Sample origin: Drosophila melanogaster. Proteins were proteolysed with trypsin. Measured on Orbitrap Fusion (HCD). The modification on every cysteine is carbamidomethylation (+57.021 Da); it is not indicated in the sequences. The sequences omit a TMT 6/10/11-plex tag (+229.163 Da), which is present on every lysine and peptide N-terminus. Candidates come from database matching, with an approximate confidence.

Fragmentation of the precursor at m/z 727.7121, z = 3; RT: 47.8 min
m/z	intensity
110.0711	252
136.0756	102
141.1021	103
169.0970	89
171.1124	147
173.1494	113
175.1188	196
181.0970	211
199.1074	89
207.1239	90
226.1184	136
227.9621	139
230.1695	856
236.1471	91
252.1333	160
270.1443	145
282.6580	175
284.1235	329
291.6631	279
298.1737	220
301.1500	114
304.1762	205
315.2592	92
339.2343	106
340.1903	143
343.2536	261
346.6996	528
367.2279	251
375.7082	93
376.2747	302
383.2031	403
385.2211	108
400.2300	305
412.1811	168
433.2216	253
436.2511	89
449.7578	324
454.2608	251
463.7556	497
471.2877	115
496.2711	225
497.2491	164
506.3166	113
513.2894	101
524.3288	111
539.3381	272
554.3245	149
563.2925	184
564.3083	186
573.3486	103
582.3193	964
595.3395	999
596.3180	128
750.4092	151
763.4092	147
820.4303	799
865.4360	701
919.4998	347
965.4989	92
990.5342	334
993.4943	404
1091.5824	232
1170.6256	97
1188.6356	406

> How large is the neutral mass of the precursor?
Neutral mass: 2180.114 Da; formula: (m/z − 1.00728) × 3.

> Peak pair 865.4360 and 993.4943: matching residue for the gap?
Measured gap 128.0583 versus residue mass 128.0586: a match to glutamine (Q).

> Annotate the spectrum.
110.0711,immonium H
136.0756,immonium Y
141.1021,int(PA-28)
169.0970,int(PA)
171.1124,int(AV)
175.1188,y1
181.0970,int(PT-18)
199.1074,int(PT)
226.1184,int(QP)
230.1695,cleaved tag
252.1333,int(PTA-18)
270.1443,int(PTA)
282.6580,b3-18^2
284.1235,int(PAD)
291.6631,b3^2
339.2343,a1
340.1903,b4^2
367.2279,b1
375.7082,b5^2
383.2031,y3-17
400.2300,y3
412.1811,int(QPAD)
433.2216,b6^2
436.2511,b2-18
454.2608,b2
497.2491,b7^2
554.3245,a3
563.2925,y4
564.3083,b3-18
582.3193,b3
750.4092,b5
763.4092,y6
820.4303,y7
865.4360,b6
919.4998,y8
965.4989,a7
990.5342,y9
993.4943,b7
1091.5824,y10
1170.6256,y11-18
1188.6356,y11

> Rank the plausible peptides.
HSQPADQPTAVGSLYPQR - 0.99

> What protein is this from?
Dynactin subunit 4 (DCTN4-p62, Q7K130), residues 261 to 278.

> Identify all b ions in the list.
b1, b2, b3, b4, b5, b6 and b7.

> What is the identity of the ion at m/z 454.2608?
At m/z 454.2608: b2, corresponding to the first 2 residues (HS), charge 1+.